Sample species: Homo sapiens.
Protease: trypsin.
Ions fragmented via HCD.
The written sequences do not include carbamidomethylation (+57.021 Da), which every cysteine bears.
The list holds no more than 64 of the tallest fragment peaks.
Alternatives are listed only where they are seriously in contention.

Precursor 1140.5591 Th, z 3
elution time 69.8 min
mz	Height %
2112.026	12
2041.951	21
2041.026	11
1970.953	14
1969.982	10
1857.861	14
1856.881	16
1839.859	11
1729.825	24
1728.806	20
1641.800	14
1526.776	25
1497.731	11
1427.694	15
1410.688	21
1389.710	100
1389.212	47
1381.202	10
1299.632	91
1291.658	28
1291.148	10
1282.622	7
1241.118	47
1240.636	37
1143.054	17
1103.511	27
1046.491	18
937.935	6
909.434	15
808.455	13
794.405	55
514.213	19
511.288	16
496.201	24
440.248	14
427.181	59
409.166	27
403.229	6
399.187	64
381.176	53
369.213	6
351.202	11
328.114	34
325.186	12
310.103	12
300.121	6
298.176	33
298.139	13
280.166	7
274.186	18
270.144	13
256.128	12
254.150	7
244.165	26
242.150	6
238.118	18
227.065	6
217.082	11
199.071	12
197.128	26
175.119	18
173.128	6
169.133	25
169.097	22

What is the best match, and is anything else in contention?
[-17.0265]-QDTVSEPVTPASLAALQSDVQPVGHDYVEEVR (very strong)

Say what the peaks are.
mz,ion
169.097,internal PA
169.133,internal PV-CO
175.119,y1
197.128,internal PV
199.071,a2
217.082,internal DT
227.065,b2
238.118,internal PAS-H2O
242.150,internal LQ
254.150,internal PVG
256.128,internal PAS
270.144,internal TPA
274.186,y2
280.166,internal PVT-H2O
298.176,internal PVT
300.121,a3
310.103,b3-H2O
325.186,internal VQP
328.114,b3
369.213,internal VTPA
399.187,a4
403.229,y3
409.166,b4-H2O
427.181,b4
440.248,internal PASLA
496.201,b5-H2O
511.288,internal PASLAA
514.213,b5
794.405,y6
909.434,y7
1046.491,y8
1103.511,y9
1240.636,y23 2+
1282.622,y11-NH3
1291.148,y24 2+
1291.658,y24 2+ isotope
1299.632,y11
1389.212,y26 2+
1389.710,y26 2+ isotope
1427.694,y12
1526.776,y13
1641.800,y14
1728.806,y15
1839.859,y16-NH3
1856.881,y16
1969.982,y17
2041.026,y18
2112.026,y19

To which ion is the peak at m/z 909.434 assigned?
m/z 909.434: y7, the last 7 residues (DYVEEVR), charge 1+.

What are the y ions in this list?
y1, y2, y3, y6, y7, y8, y9, y11, y12, y13, y14, y15, y16, y17, y18, y19, y23, y24 and y26.

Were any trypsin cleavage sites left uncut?
Missed cleavages: none.